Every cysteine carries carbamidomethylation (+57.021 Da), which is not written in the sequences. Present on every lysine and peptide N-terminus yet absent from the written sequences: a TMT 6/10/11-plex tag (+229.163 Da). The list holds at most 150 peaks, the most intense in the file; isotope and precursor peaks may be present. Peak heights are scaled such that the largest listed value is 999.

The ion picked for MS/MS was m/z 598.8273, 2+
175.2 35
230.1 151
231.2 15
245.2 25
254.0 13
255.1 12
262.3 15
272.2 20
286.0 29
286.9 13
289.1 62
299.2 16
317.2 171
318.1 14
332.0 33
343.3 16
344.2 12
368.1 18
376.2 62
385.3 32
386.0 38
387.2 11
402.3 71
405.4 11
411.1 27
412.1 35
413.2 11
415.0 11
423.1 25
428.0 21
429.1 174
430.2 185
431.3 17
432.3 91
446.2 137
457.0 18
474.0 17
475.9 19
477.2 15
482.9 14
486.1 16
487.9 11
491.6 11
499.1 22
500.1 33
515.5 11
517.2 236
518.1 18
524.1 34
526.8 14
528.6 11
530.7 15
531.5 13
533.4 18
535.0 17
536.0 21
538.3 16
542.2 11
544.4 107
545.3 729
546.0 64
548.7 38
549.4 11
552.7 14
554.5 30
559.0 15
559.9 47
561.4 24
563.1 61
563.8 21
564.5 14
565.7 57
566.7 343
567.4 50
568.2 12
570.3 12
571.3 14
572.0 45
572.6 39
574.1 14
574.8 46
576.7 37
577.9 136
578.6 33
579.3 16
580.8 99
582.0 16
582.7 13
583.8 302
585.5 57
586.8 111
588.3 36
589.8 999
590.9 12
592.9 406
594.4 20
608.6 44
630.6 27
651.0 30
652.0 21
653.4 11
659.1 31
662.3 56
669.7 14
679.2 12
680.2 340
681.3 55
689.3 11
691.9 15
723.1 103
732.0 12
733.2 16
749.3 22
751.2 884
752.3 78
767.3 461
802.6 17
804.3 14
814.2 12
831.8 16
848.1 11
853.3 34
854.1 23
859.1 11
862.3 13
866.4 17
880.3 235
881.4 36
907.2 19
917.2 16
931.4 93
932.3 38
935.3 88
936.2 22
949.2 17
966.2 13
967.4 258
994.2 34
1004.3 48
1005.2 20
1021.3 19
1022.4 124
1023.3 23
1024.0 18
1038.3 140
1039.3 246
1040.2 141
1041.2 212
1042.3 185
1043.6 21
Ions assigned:
a1	289.1
b1	317.2
b2-H2O	412.1
b2-H2O iso1	413.2
y4-NH3	429.1
b2	430.2
b2 iso1	431.3
y4	446.2
y5 or b3	517.2
p-H2O++	589.8
y6	680.2
y6 iso1	681.3
y7-H2O	749.3
b5	751.2
b5 iso1	752.3
y7	767.3
y8	880.3
y8 iso1	881.4
b7	935.3
b7 iso1	936.2
b8-H2O	1004.3
b8-H2O iso1	1005.2
b8	1022.4
b8 iso1	1023.3
Shortlist: {"SISYAPSSR": "99%"}
Modifications: only the fixed ones
Chemical formula: C49[13C]4H86N13[15N]O17
Error: +0.0 ppm
Cleavages seen: 6 of 8
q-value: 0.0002
Observed mass: 1195.640 Da

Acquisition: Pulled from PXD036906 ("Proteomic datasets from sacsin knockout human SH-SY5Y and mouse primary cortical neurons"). The sample under study is from Mus musculus. The peptides come from proteins digested with trypsin. Precursors were fragmented using CID. Fragment m/z values are accurate only to about 0.5.